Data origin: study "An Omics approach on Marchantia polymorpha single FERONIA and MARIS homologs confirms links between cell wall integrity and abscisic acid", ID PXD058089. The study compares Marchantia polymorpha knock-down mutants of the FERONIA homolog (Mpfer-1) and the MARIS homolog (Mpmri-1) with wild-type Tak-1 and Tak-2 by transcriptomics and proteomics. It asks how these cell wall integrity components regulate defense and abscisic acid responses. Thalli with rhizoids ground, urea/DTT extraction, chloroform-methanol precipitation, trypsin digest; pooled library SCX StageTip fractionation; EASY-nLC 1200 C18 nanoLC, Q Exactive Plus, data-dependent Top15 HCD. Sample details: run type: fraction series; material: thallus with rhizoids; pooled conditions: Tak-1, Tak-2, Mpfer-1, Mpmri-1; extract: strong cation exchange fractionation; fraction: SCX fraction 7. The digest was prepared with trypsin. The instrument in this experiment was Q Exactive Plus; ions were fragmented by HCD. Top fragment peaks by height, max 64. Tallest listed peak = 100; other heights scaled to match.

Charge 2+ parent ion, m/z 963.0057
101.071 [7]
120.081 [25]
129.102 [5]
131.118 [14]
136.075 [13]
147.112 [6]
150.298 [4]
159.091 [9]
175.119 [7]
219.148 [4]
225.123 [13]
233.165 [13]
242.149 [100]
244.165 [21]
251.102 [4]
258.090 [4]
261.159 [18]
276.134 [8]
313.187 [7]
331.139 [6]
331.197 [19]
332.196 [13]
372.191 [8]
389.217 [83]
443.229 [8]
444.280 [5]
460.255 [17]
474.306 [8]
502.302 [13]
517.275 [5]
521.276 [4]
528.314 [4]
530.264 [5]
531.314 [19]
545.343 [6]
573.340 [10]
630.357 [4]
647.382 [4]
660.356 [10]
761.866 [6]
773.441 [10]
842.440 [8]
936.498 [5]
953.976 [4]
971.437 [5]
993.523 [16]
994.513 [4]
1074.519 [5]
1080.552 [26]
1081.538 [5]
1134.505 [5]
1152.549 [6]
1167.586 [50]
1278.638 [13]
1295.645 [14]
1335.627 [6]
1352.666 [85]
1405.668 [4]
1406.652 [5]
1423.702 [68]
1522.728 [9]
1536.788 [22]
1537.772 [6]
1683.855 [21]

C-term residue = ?
That is lysine (K).

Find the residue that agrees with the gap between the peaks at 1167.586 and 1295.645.
Peak-to-peak difference 128.059; matches glutamine (Q), residue mass 128.059.

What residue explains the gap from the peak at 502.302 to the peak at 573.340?
Spacing 71.038 -> alanine (A), residue mass 71.037.

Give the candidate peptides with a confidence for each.
LQFLAGQSSGYLESLSPK (confident)

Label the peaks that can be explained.
imm Q 101.071, imm F 120.081, y1-H2O+ 129.102, imm Y 136.075, y1+ 147.112, b2-NH3+ 225.123, internal-FL-CO 233.165, b2+ 242.149, y2+ 244.165, internal-FL 261.159, internal-QF 276.134, y3-H2O+ 313.187, y3+ 331.197, internal-FLA 332.196, b3-NH3+ 372.191, b3+ 389.217, y4+ 444.280, internal-QFLA 460.255, a4+ 474.306, b4+ 502.302, y5+ 531.314, a5+ 545.343, b5+ 573.340, b6+ 630.357, y6+ 660.356, y7+ 773.441, y8+ 936.498, y9+ 993.523, y10+ 1080.552, y11+ 1167.586, y12+ 1295.645, y13-NH3+ 1335.627, y13+ 1352.666, y14+ 1423.702, y15+ 1536.788, y16+ 1683.855

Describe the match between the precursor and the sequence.
Compared with the calculated m/z (963.0044), the error amounts to +1.4 ppm.

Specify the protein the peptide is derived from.
Nucleosome assembly protein (Mp_6g17990, A0AAF6BT83), residues 44 to 61 (shared; other genes: 1).